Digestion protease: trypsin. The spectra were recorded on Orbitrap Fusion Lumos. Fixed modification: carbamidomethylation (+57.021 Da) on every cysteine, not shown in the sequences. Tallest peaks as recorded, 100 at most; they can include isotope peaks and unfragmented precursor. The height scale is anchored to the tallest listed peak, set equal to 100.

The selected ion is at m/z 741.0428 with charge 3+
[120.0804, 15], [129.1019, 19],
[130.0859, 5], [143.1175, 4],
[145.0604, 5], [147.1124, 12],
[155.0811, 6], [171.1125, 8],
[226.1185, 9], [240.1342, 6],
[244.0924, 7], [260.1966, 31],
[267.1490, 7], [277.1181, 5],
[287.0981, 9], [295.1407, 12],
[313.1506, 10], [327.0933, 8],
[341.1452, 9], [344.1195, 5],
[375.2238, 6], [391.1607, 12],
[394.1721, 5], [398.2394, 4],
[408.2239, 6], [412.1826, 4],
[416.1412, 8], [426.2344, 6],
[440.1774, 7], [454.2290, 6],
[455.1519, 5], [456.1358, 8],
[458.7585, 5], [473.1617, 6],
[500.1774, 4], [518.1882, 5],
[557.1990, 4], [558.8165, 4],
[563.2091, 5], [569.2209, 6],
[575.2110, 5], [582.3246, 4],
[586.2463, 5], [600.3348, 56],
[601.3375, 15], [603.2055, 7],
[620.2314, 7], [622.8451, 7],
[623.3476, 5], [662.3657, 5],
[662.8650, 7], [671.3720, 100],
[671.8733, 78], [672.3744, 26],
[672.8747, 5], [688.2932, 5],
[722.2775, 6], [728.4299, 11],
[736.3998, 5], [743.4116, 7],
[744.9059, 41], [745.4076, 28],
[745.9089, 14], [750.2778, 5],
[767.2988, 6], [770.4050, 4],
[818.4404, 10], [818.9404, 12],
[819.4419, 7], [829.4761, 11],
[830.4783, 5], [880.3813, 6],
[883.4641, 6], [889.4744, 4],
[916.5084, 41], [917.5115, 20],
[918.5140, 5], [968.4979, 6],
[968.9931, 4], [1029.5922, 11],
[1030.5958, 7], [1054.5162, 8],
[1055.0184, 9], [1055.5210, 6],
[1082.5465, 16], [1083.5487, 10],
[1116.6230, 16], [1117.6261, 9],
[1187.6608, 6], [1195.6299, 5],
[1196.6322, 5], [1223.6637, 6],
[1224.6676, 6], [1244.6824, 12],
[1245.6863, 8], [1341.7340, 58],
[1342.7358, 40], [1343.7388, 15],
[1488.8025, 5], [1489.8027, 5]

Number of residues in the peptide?
Residues: 21.

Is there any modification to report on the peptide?
Affirmative: deamidation on N3.

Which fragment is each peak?
671.3720 is y13++, 671.8733 is y13++ 13C, 1341.7340 is y13, 600.3348 is y5, 916.5084 is y8, 744.9059 is y14++, 1342.7358 is y13 13C, 260.1966 is y2, 745.4076 is y14++ 13C, 672.3744 is y13++ 13C2, 917.5115 is y8 13C, 129.1019 is y1-H2O, 1116.6230 is y10, 601.3375 is y5 13C, 120.0804 is imm F, 1343.7388 is y13 13C2, 745.9089 is y14++ 13C2, 818.9404 is y15++ 13C, 1244.6824 is y12, 147.1124 is y1, 391.1607 is int. NEF, 1029.5922 is y9, 829.4761 is y7, 728.4299 is y6, 313.1506 is int. PGAS, 818.4404 is y15++, 341.1452 is int. PQD, 1117.6261 is y10 13C, 226.1185 is int. PQ, 1055.0184 is y20++ 13C, 287.0981 is int. N(deam)GN, 1245.6863 is y12 13C, 171.1125 is b2, 416.1412 is int. N(deam)GNE, 1054.5162 is y20++, 244.0924 is int. NE, 662.8650 is y13-H2O++ 13C, 819.4419 is y15++ 13C2, 440.1774 is b5-NH3, 1030.5958 is y9 13C, 622.8451 is y12++, 155.0811 is int. PG, 426.2344 is int. PGASI, 569.2209 is b6-NH3, 454.2290 is int. PQDL, 375.2238 is y3, 880.3813 is b8, 1187.6608 is y11, 1055.5210 is y20++ 13C2, 968.4979 is y18++, 662.3657 is y13-H2O++, 458.7585 is y8++, 1489.8027 is y14 13C, 586.2463 is b6, 830.4783 is y7 13C, 277.1181 is int. EF, 130.0859 is y1-NH3, 1488.8025 is y14, 918.5140 is y8 13C2, 344.1195 is int. GN(deam)GN, 672.8747 is y13++ 13C3, 623.3476 is y12++ 13C, 143.1175 is a2, 558.8165 is y10++, 582.3246 is y5-H2O, 968.9931 is y18++ 13C

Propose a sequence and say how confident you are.
* IGN(deam)GNEFFPGASISTKPQDLK [high, 98%]

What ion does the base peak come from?
It is y13++ at m/z 671.3720: the last 13 residues (PGASISTKPQDLK), charge 2+.